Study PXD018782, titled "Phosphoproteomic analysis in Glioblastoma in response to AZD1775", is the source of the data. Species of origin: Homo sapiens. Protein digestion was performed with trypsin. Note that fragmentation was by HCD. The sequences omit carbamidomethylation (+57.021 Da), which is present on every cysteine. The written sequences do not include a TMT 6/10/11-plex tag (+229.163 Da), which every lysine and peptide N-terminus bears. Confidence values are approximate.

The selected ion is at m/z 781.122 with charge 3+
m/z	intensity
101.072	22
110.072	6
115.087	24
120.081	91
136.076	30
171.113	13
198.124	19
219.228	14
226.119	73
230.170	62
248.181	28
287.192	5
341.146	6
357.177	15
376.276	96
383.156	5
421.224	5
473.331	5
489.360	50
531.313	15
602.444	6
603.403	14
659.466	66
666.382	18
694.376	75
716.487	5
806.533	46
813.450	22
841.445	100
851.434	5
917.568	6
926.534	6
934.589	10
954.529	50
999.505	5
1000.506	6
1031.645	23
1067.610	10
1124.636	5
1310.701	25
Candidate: GPFYFILGADPQFGLIK (very high)
Intensity explained: 89% | Bond coverage: 14 of 16 | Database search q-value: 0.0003 | Protein: Serine/threonine-protein phosphatase CPPED1 (CPPED1, Q9BRF8) | Residues: 31-47 | Species: Homo sapiens | Observed mass: 2340.344 Da | Residues whose order the peaks leave open: P2-F3, A9-D10
Assignments: 101.072 (Imm-Q), 120.081 (Imm-F), 136.076 (Imm-Y), 171.113 (int. LG), 198.124 (int. PQ-CO), 226.119 (int. PQ), 230.170 (intact tag), 287.192 (b1), 341.146 (int. DPQ), 357.177 (int. LGAD), 376.276 (y1), 489.360 (y2), 531.313 (b3), 602.444 (y3), 659.466 (y4), 666.382 (a4), 694.376 (b4), 806.533 (y5), 813.450 (a5), 841.445 (b5), 917.568 (y6-NH3), 926.534 (a6), 934.589 (y6), 954.529 (b6), 1031.645 (y7), 1067.610 (b7), 1124.636 (b8), 1310.701 (b10)